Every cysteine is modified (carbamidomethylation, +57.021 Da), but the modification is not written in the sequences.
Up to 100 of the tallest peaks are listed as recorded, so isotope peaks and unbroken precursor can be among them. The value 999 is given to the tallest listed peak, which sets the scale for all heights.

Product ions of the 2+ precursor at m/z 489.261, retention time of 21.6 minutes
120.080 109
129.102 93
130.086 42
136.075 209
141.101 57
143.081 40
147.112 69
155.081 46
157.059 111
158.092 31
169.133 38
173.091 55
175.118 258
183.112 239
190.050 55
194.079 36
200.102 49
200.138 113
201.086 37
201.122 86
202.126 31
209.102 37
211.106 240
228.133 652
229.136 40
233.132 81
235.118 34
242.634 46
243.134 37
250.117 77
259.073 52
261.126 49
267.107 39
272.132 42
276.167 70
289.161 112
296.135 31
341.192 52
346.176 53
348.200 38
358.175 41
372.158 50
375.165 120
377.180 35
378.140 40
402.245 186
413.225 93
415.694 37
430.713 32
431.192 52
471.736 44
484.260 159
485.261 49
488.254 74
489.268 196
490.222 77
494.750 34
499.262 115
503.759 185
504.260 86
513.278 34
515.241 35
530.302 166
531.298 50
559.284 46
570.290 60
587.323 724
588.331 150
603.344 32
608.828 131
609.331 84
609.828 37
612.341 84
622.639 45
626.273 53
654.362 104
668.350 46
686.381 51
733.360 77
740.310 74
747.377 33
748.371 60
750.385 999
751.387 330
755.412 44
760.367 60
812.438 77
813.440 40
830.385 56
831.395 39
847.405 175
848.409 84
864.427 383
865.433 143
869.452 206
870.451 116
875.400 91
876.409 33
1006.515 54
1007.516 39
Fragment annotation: 175.118: y1 +R; 289.161: y2 +N; 402.245: y3 +L; 530.302: y4 +Q; 587.323: y5 +G; 750.385: y6 +Y; 864.427: y7 +N; 228.133: b2 +LN; 158.092: y1-17; 272.132: y2-17; 513.278: y4-17; 733.360: y6-17; 847.405: y7-17; 211.106: b2-17; 431.192: b4-17; 200.138: a2; 136.075: imm(Y); 229.136: b2 isotope; 588.331: y5 isotope; 751.387: y6 isotope; 848.409: y7-17 isotope; 865.433: y7 isotope
Interpretation: LNYGQLNR
How sure: 99%
Mods: none
Molecular formula: C42H68N14O13
Monoisotopic mass: 976.5090 Da
Protein: Condensin-2 complex subunit kle-2 (kle-2, P34341)
Residues: 186-193
Species: Caenorhabditis elegans
Measured neutral mass: 976.507 Da

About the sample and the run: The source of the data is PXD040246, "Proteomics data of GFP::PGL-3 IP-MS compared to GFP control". Sample origin: Caenorhabditis elegans. The digesting enzyme was trypsin. Fragmentation by HCD; spectra measured on Orbitrap Exploris 480.